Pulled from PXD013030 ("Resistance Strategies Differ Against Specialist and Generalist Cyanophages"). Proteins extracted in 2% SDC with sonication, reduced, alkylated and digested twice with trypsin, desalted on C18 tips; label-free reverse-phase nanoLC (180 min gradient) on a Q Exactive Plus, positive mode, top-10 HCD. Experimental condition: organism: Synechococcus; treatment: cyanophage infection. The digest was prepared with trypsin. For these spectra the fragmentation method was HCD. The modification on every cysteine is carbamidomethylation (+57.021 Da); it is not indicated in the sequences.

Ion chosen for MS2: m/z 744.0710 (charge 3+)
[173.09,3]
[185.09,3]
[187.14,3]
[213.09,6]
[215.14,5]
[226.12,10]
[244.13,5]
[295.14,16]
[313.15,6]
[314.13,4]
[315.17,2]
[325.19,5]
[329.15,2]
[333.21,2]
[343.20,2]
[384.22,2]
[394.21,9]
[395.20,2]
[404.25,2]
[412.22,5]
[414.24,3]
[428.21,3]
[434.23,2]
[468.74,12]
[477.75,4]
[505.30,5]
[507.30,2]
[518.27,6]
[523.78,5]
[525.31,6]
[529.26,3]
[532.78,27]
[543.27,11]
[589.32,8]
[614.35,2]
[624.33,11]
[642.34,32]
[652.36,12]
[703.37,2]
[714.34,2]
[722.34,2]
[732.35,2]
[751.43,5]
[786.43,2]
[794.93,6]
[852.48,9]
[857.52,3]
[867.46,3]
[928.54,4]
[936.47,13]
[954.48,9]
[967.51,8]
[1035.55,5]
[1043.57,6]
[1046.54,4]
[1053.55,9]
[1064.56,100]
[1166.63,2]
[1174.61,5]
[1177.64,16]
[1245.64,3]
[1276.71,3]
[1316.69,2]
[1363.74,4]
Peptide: LTQAEVPQSVLPDTVFTASVK
ID confidence: near certain
Other candidates: nothing close
Chemical formula: C100H164N24O33
Matched intensity: 82%
Cleavages seen: 16 of 20
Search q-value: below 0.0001
Measured neutral mass: 2229.191 Da
Residues the ladder does not order: L1-T2, P7-Q8, S19-K21
Fragment assignments: 1064.56 -> y10+, 642.34 -> b6+, 532.78 -> y10++, 1177.64 -> y11+, 295.14 -> internal-PQS-H2O, 936.47 -> b9-H2O+, 652.36 -> y6+, 543.27 -> b5+, 624.33 -> b6-H2O+, 226.12 -> internal-PQ, 852.48 -> y8+, 954.48 -> b9+, 1053.55 -> b10+, 589.32 -> y11++, 967.51 -> y9+, 794.93 -> y15++, 313.15 -> internal-PQS, 213.09 -> internal-PD, 523.78 -> y10-H2O++, 412.22 -> internal-VPQS, 505.30 -> y5+, 1035.55 -> b10-H2O+, 325.19 -> b3-H2O+, 751.43 -> y7+, 215.14 -> b2+, 1046.54 -> y10-H2O+, 1363.74 -> y13+, 314.13 -> internal-PDT, 414.24 -> b4+, 187.14 -> a2+, 173.09 -> internal-TA, 428.21 -> internal-QAEV, 185.09 -> internal-PD-CO, 867.46 -> b8+, 1276.71 -> y12+, 315.17 -> internal-QSV, 343.20 -> b3+, 614.35 -> a6+, 1166.63 -> b11+, 404.25 -> y4+, 329.15 -> internal-QAE, 333.21 -> y3+